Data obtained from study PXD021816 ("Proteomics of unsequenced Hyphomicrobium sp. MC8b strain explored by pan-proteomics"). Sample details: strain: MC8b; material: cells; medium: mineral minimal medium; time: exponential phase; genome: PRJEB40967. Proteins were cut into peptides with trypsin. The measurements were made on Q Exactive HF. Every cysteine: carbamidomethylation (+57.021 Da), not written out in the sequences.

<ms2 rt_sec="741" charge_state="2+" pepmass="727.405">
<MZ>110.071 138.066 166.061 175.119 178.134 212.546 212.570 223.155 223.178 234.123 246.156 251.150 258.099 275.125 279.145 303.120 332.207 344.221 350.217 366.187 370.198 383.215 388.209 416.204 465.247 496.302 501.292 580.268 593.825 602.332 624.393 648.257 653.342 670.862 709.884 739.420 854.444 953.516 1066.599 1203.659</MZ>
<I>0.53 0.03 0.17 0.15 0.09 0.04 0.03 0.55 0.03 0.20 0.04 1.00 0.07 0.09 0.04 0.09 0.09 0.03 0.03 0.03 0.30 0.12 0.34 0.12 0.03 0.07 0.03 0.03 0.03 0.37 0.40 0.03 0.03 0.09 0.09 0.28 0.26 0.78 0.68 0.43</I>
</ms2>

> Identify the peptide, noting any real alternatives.
LHHLVDDKIHAR
Conf.: almost certain, 99%
Lower-ranked matches: none

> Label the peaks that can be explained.
251.150,b2
953.516,y8
1066.599,y9
223.155,a2
110.071,imm H
1203.659,y10
624.393,y5
602.332,y10^2+
388.209,b3
370.198,b3-18
739.420,y6
854.444,y7
175.119,y1
383.215,y3
275.125,internal HH
670.862,y11^2+
496.302,y4
246.156,y2
366.187,y3-17
350.217,internal HLV
501.292,b4
593.825,y10-17^2+
465.247,internal HLVD